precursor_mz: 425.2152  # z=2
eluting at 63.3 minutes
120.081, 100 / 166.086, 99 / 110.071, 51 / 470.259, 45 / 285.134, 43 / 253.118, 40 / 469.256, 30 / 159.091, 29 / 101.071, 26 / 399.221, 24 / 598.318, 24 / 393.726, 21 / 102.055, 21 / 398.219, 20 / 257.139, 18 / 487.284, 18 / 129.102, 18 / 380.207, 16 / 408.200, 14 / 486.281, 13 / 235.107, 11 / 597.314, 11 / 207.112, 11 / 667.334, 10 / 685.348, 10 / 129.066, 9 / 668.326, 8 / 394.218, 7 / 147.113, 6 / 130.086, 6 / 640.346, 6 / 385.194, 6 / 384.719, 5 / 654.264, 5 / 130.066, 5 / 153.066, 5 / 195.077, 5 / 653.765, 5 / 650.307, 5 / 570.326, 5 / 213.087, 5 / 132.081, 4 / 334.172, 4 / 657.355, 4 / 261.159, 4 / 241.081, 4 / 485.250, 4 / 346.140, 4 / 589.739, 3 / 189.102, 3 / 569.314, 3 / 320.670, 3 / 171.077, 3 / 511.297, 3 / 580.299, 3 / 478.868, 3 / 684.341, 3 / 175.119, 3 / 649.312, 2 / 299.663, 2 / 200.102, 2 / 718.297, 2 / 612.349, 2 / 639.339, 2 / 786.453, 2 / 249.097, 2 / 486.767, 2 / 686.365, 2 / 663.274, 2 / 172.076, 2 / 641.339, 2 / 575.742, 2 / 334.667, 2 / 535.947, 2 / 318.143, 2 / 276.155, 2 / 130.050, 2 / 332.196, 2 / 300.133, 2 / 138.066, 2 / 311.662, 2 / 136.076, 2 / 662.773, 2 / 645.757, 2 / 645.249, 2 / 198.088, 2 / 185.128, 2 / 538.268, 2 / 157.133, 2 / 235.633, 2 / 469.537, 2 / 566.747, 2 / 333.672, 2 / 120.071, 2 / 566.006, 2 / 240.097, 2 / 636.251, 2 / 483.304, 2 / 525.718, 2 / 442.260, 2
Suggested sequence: HFLAQSF
Confidence: 90%
Elemental formula: C41H56N10O10; Theoretical neutral mass: 848.4181 Da; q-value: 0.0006
Assignments:
* 101.071 = imm(Q)
* 110.071 = imm(H)
* 120.081 = imm(F)
* 157.133 = internal-LA-28
* 166.086 = y1
* 185.128 = internal-LA
* 200.102 = internal-AQ
* 235.107 = y2-18
* 253.118 = y2
* 257.139 = a2
* 261.159 = internal-FL
* 285.134 = b2
* 332.196 = internal-FLA
* 333.672 = b6-18(2+)
* 380.207 = b3-18
* 398.219 = b3
* 469.256 = b4
* 569.314 = a5
* 597.314 = b5
* 684.341 = b6

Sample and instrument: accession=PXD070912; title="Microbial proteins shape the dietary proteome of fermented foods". Sample conditions: material: tempeh; extract: SDS lysate, S-Trap tryptic peptides. Proteins were digested with trypsin. MS instrument: Orbitrap Exploris 480 | fragmentation: HCD.